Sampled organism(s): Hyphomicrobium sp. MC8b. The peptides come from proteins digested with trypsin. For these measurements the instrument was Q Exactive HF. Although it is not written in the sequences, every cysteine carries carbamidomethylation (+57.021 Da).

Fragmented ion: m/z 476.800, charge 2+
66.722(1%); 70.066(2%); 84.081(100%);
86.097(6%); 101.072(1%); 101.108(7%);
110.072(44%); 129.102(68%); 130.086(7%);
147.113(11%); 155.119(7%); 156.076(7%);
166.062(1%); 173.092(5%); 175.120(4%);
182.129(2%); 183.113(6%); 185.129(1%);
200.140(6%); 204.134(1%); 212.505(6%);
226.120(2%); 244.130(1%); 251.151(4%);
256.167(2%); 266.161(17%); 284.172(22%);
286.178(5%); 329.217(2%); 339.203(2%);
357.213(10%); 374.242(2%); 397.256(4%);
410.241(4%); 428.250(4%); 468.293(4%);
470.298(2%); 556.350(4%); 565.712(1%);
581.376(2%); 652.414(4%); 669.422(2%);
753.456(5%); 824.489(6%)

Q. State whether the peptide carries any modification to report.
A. No, none.

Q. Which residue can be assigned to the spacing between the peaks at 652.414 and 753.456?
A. The two peaks differ by 101.042; this matches threonine (T), residue mass 101.048.

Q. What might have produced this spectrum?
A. KATALAIHK [high, 99%]

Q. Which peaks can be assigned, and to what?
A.
| m/z | ion |
|---|---|
| 147.11 | y1 |
| 284.17 | y2 |
| 397.26 | y3 |
| 468.29 | y4 |
| 581.38 | y5 |
| 652.41 | y6 |
| 753.46 | y7 |
| 824.49 | y8 |
| 200.14 | b2 |
| 556.35 | b6 |
| 669.42 | b7 |
| 129.10 | y1-H2O |
| 130.09 | y1-NH3 |
| 266.16 | y2-H2O |
| 182.13 | b2-H2O |
| 183.11 | b2-NH3 |
| 101.11 | a1 |
| 226.12 | internal ATA-H2O |
| 244.13 | internal ATA |
| 256.17 | internal ALA |
| 286.18 | internal TAL |
| 357.21 | internal ATAL |
| 84.08 | Imm-K-NH3 |
| 86.10 | Imm-L/I |
| 110.07 | Imm-H |

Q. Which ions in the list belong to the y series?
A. y1, y2, y3, y4, y5, y6, y7 and y8.

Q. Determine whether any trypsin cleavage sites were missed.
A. It contains 1, located after K1.

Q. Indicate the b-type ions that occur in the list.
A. b2, b6 and b7.